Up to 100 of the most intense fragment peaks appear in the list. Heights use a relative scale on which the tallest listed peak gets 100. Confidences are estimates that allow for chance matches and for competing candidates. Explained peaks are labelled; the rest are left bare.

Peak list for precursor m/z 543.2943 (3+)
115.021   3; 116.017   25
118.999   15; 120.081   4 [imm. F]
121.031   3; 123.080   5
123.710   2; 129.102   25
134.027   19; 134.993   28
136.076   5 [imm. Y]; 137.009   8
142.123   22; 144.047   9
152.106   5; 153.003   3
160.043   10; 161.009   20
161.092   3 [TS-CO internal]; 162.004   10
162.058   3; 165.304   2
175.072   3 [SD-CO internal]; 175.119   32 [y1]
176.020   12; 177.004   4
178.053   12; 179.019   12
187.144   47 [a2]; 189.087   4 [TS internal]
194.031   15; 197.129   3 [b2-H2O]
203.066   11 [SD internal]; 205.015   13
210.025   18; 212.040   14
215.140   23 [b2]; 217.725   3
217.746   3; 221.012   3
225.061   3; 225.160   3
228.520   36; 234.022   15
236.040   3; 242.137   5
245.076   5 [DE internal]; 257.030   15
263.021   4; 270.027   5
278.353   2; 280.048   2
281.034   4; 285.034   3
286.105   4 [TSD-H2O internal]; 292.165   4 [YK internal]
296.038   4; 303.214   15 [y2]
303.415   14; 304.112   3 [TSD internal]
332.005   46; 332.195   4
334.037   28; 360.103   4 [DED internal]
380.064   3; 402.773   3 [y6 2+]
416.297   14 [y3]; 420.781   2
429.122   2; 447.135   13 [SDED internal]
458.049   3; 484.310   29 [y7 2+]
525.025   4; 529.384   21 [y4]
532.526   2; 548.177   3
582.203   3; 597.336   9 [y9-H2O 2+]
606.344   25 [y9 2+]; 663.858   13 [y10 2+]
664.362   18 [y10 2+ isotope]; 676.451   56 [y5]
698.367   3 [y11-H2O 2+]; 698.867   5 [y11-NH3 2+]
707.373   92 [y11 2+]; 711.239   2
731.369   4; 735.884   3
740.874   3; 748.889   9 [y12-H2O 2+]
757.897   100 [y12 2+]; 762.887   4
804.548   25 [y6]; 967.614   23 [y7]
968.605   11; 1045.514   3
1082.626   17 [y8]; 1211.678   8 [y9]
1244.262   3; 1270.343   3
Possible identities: {"ITSDEDYKFLIKR": "very high, 99%"}
Calculated monoisotopic mass: 1626.8617 Da; Precursor error: -0.4 ppm; Intensity explained: 53%; Backbone bonds with an ion: 12 of 12; Protein: [histone H3]-lysine(36) N-trimethyltransferase (Dvir\GJ13235, B4LGJ8); Location: 1940-1952; Residues whose order the peaks leave open: none

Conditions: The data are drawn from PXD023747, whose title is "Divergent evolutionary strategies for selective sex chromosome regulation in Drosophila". The sample was prepared from Drosophila virilis. The proteins were cleaved with trypsin. Acquisition details: instrument Q Exactive HF, fragmentation HCD.